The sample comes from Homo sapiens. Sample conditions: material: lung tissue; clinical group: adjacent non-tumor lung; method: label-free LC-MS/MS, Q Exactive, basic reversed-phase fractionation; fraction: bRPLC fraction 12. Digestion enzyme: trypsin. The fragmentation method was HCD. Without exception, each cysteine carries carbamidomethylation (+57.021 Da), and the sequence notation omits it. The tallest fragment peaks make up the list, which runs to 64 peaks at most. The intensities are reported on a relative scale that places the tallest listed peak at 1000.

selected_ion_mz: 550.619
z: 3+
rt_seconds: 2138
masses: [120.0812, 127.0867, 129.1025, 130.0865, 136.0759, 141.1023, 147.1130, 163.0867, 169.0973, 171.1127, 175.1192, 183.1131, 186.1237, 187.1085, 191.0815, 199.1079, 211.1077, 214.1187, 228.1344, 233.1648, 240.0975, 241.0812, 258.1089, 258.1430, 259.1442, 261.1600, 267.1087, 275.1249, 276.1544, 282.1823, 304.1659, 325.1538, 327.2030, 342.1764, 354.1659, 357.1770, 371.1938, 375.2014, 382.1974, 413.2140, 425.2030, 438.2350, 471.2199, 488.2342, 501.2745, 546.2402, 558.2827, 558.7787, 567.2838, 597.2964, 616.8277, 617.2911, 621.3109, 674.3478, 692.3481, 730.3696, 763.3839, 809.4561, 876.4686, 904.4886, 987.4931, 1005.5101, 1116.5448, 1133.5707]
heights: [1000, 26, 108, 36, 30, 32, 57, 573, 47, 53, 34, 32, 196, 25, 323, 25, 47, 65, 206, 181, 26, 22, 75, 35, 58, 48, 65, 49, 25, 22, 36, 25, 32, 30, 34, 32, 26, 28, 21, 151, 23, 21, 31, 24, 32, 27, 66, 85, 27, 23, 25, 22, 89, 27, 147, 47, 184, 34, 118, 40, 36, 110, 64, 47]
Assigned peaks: 147.1130 [y1 +K], 276.1544 [y2 +E], 413.2140 [y3 +H], 621.3109 [y5 +AH], 692.3481 [y6 +A], 763.3839 [y7 +A], 382.1974 [y7(2+)], 876.4686 [y8 +L], 1005.5101 [y9 +E], 1133.5707 [y10 +Q], 567.2838 [y10(2+)], 616.8277 [y11(2+) +V], 191.0815 [b1 +(carb)-F], 304.1659 [b2 +L], 129.1025 [y1-H2O], 130.0865 [y1-NH3], 258.1430 [y2-H2O], 987.4931 [y9-H2O], 1116.5448 [y10-NH3], 558.2827 [y10-H2O(2+)], 558.7787 [y10-NH3(2+)], 163.0867 [a1], 186.1237 [internal NV-CO], 214.1187 [internal NV], 228.1344 [internal LN], 240.0975 [internal QE-H2O], 258.1089 [internal QE], 267.1087 [internal HE], 275.1249 [internal HH], 327.2030 [internal LNV], 342.1764 [internal NVQ], 357.1770 [internal VQE], 371.1938 [internal QEL], 471.2199 [internal NVQE], 120.0812 [F immonium]
Best match: (carb)-FLNVQELAAAHHEK (confident, 99%)
Matched intensity: 79%; From protein: Spectrin alpha chain, erythrocytic 1 (SPTA1, P02549); Position in protein: 1695-1708